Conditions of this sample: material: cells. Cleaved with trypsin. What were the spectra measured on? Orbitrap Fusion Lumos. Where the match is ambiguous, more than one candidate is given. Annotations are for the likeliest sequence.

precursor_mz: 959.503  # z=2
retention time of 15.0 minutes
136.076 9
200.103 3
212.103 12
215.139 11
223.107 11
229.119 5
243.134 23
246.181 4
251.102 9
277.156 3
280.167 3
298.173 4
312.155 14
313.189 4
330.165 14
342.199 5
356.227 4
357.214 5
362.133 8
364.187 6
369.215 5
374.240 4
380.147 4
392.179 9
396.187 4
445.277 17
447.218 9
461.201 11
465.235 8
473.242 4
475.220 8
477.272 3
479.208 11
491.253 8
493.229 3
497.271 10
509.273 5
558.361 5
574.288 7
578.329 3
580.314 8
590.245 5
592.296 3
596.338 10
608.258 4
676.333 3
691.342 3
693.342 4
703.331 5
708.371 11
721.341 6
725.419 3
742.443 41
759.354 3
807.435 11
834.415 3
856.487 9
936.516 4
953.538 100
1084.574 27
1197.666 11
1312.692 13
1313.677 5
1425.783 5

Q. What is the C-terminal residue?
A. K, that is, lysine.

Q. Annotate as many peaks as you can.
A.
136.076,immonium Y
200.103,internal-AQ
212.103,internal-PN
215.139,a2
223.107,internal-SY-CO
229.119,internal-LD
243.134,b2
246.181,y2
251.102,internal-SY
277.156,internal-YL
280.167,internal-PSL-H2O
298.173,internal-PSL
312.155,b3-H2O
313.189,internal-LAQ
330.165,b3
342.199,internal-LDL
356.227,y3-H2O
357.214,y3-NH3
362.133,internal-ESY-H2O
364.187,internal-SYL
369.215,internal-PSLA
374.240,y3
380.147,internal-ESY
392.179,internal-YLD
396.187,internal-PNPS
445.277,y4
465.235,a4
473.242,internal-LDLM
475.220,b4-H2O
477.272,y9 2+
493.229,b4
497.271,internal-PSLAQ
509.273,internal-PNPSL
558.361,y5
596.338,internal-PSLAQV
693.342,a6
703.331,b6-H2O
721.341,b6
725.419,y7-NH3
742.443,y7
834.415,b7
856.487,y8
936.516,y9-NH3
953.538,y9
1084.574,y10
1197.666,y11
1312.692,y12
1425.783,y13

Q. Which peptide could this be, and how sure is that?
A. LESYLDLMPNPSLAQVK
How sure: 0.99

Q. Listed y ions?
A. y2, y3, y4, y5, y7, y8, y9, y10, y11, y12 and y13.

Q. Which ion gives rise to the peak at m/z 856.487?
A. The m/z 856.487 peak is y8, meaning the last 8 residues (NPSLAQVK), charge 1+.